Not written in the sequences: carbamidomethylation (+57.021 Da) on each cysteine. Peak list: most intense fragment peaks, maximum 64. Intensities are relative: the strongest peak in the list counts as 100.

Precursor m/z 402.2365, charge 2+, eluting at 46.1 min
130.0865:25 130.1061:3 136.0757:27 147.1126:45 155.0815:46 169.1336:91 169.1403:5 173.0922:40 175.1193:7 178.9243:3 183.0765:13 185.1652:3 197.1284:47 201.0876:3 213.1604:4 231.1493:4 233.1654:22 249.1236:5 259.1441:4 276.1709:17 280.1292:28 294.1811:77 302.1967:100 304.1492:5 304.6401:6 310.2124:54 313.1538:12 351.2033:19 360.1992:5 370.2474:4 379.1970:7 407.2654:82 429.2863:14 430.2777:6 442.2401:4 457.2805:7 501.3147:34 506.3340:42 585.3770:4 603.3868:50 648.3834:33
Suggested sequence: EAPVLFK (98%)
Modified residues: none | Chemical formula: C39H62N8O10 | Theoretical neutral mass: 802.4589 Da | Precursor mass error: -0.6 ppm | Cleavages seen: 5 of 6 | Protein match: Obscurin (Obscn, A2AAJ9) | Protein's organism: Mus musculus | Precursor neutral mass: 802.458 Da
Ions assigned:
ion	m/z
y(1)-17	130.0865
y(1)	147.1126
int(PV-28)	169.1336
a(2)	173.0922
b(2)-18	183.0765
int(VL-28)	185.1652
int(PV)	197.1284
b(2)	201.0876
int(VL)	213.1604
y(2)-18	276.1709
b(3)-18	280.1292
y(2)	294.1811
y(5)^2+	302.1967
int(PVL)	310.2124
b(4)-18	379.1970
y(3)	407.2654
int(PVLF)	457.2805
y(4)	506.3340
y(5)	603.3868

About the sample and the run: Sample from Mus musculus. Recorded for this sample: material: soleus muscle fiber sarcoplasm, laser-microdissected; extract: tryptic digest. For digestion, trypsin was used. Source instrument: Q Exactive.